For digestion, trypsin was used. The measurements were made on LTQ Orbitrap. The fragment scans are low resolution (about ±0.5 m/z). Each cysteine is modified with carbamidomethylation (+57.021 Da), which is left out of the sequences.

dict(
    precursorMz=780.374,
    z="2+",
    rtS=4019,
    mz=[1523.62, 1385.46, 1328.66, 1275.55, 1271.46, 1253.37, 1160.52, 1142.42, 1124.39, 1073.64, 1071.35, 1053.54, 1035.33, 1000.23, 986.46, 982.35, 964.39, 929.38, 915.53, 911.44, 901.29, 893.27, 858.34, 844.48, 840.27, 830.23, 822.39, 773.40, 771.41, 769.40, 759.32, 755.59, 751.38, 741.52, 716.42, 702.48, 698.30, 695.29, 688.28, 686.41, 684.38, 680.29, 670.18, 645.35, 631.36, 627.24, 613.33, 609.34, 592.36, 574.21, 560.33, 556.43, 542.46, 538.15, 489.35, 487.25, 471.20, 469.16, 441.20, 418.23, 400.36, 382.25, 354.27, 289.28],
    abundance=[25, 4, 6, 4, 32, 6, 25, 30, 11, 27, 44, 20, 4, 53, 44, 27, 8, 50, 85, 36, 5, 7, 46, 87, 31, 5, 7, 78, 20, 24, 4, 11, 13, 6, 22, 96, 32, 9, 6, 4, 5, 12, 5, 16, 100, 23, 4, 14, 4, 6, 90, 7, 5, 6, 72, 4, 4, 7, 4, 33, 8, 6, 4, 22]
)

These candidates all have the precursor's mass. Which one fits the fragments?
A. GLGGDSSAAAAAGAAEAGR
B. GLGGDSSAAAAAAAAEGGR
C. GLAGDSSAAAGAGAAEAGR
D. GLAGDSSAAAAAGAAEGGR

Candidate B.

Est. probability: 99%
Assignments:
- 289.28: y3
- 418.23: y4
- 489.35: y5
- 560.33: y6
- 631.36: y7
- 702.48: y8
- 773.40: y9
- 844.48: y10
- 915.53: y11
- 986.46: y12
- 1073.64: y13
- 1160.52: y14
- 1275.55: y15
- 695.29: y17^2+
- 487.25: b6
- 574.21: b7
- 645.35: b8
- 716.42: b9
- 858.34: b11
- 929.38: b12
- 1071.35: b14
- 1142.42: b15
- 1271.46: b16
- 1328.66: b17
- 1385.46: b18
- 471.20: y5-H2O
- 542.46: y6-H2O
- 613.33: y7-H2O
- 684.38: y8-H2O
- 686.41: y17-H2O^2+
- 382.25: b5-H2O
- 469.16: b6-H2O
- 556.43: b7-H2O
- 627.24: b8-H2O
- 698.30: b9-H2O
- 769.40: b10-H2O
- 911.44: b12-H2O
- 982.35: b13-H2O
- 1053.54: b14-H2O
- 1124.39: b15-H2O
- 688.28: a9
- 759.32: a10
- 400.36: b5 or y4-H2O
- 771.41: prec-H2O^2+